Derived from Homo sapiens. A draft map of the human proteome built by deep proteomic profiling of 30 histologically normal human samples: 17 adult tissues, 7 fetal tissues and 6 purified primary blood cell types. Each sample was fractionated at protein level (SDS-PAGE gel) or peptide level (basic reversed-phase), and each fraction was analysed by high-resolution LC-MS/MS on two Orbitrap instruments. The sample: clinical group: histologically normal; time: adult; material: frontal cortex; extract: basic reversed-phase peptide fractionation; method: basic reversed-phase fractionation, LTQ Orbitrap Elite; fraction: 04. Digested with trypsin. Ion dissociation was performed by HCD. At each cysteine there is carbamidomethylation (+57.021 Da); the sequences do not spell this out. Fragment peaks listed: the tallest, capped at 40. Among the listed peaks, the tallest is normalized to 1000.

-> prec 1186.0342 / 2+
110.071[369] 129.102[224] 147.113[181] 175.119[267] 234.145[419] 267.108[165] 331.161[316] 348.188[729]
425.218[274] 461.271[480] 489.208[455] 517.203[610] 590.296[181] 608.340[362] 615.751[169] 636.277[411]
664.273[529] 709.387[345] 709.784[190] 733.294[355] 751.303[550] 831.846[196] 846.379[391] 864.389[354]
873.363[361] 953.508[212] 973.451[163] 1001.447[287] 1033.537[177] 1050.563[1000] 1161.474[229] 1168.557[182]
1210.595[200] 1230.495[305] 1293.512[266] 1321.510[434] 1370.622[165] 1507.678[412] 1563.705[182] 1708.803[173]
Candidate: YSEHFSIHCCPPFTFLNSK (confidence 0.99)
Modifications: only the fixed ones | Chemical formula: C108H151N27O30S2 | Error: -1.0 ppm | Matched intensity: 88% | Cleavages seen: 14 of 18 | Protein: Myelin-associated oligodendrocyte basic protein (MOBP, Q13875) | Neutral mass: 2370.054 Da | Residues the ladder does not order: Y1-H4, P12-F13
What each peak is: imm H 110.07, y1-H2O 129.10, y1 147.11, y2 234.15, int. EH 267.11, y3-NH3 331.16, y3 348.19, y4 461.27, a4 489.21, b4 517.20, int. PPFTF 590.30, y5 608.34, a5 636.28, b5 664.27, y6 709.39, b11 2+ 709.78, b6-H2O 733.29, b6 751.30, b13 2+ 831.85, b7-H2O 846.38, b7 864.39, b14-H2O 2+ 873.36, y8 953.51, a8 973.45, b8 1001.45, y9-NH3 1033.54, y9 1050.56, b9 1161.47, y10 1210.60, a10 1293.51, b10 1321.51, y11 1370.62, y12 1507.68